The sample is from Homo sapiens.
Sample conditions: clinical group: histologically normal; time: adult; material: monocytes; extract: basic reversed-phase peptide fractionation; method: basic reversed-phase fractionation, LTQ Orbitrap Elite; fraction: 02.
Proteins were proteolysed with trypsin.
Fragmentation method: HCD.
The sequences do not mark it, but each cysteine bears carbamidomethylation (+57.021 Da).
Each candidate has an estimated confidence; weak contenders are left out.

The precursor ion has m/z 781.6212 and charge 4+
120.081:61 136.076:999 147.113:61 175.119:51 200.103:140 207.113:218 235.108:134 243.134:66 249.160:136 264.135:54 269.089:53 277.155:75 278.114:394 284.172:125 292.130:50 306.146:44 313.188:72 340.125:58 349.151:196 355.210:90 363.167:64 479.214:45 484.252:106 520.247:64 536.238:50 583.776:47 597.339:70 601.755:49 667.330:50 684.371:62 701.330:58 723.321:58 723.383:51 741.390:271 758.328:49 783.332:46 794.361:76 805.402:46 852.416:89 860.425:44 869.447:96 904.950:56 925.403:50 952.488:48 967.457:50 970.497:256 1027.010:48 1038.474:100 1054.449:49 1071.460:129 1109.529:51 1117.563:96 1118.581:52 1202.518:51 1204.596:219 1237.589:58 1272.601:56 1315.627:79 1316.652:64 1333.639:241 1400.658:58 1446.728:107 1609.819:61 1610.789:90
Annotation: y(1) 147.113, y(2) 284.172, y(3) 355.210, y(4) 484.252, y(5) 597.339, y(6) 684.371, y(7) 741.390, y(8) 869.447, y(9) 970.497, y(10) 1117.563, y(11) 1204.596, y(12) 1333.639, y(12)²⁺ 667.330, y(13) 1446.728, y(14)²⁺ 805.402, y(16)²⁺ 904.950, y(18)²⁺ 1027.010, b(2) 278.114, b(3) 349.151, b(7) 758.328, b(10) 1071.460, b(10)²⁺ 536.238, b(11) 1202.518, b(11)²⁺ 601.755, y(7)-H2O 723.383, y(8)-NH3 852.416, y(9)-H2O 952.488, y(12)-H2O 1315.627, y(15)-H2O²⁺ 860.425, b(9)-H2O 925.403, b(10)-NH3 1054.449, internal-AQ 200.103, internal-YA-CO 207.113, internal-YA 235.108, internal-IE 243.134, internal-YI-CO 249.160, internal-QY-CO 264.135, internal-YI 277.155, internal-QY 292.130, internal-YAA 306.146, internal-LAQ 313.188, internal-AQY 363.167, imm. F 120.081, imm. Y 136.076
ID: [Carbamyl]-AYAANSHQGQMLAQYIESFTQGSIEAHK
Confidence in the match: 0.99
Formula: C135H203N39O45S
Precursor error: +1.3 ppm
Share of listed intensity explained: 82%
Protein: Dipeptidyl peptidase 3 (DPP3, Q9NY33)
Residues: 267-294
Species: Homo sapiens
Neutral mass: 3122.456 Da